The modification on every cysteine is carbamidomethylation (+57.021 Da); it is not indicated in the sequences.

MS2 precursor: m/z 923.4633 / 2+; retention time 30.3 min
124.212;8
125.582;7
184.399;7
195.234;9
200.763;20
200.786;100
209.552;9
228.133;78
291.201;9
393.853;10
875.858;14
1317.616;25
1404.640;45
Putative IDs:
1. LNITSNELEEERAEAK (confidence 60%)
What each peak is:
| m/z | ion |
|---|---|
| 1317.616 | y11 |
| 1404.640 | y12 |
| 228.133 | b2 |

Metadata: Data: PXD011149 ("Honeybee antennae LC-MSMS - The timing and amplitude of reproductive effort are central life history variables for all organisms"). The sample material stems from Apis mellifera. The digest was prepared with trypsin. Data acquired on Q Exactive.